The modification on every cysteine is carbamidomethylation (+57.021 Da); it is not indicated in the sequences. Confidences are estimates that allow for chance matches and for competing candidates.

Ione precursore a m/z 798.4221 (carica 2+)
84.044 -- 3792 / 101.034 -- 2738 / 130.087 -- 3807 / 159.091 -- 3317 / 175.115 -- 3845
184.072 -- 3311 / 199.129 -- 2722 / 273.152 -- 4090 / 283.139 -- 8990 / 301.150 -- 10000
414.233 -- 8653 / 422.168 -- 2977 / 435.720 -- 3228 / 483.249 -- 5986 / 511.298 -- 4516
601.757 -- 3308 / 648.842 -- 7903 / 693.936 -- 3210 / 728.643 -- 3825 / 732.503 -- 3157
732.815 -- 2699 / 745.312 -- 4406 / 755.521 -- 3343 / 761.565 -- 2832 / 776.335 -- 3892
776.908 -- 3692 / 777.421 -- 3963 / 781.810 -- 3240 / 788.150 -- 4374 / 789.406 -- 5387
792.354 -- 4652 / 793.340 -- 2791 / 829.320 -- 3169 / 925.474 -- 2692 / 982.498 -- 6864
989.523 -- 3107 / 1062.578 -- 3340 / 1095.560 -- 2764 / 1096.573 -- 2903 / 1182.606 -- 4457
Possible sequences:
1. [+43.0058]-GTVISIGEDAVAHGVK	0.35
Assigned peaks: 511.298 (y(5)), 925.474 (y(9)), 982.498 (y(10)), 1182.606 (y(12)), 101.034 (b(1)), 301.150 (b(3)), 414.233 (b(4)), 130.087 (y(1)-17), 184.072 (b(2)-18), 283.139 (b(3)-18), 483.249 (b(5)-18), 273.152 (a(3)), 789.406 (p-18(2+)), 84.044 (immonium E-18)

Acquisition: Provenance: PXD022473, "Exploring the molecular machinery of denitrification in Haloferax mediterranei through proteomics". The biological material was derived from Haloferax mediterranei ATCC 33500. Experimental condition: strain: R-4 (ATCC 33500); material: membrane fraction (detergent micelles); genotype: wild type; treatment: anaerobic with 50 mM nitrate (denitrifying); time: 6 days anaerobic incubation; medium: 20% salt water with 0.5% yeast extract; extract: Triton X-100 solubilised membrane proteins; method: reversed-phase peptide LC, positive ESI QTOF, Auto MS/MS. For digestion, trypsin was used. Peptide fragmentation: CID.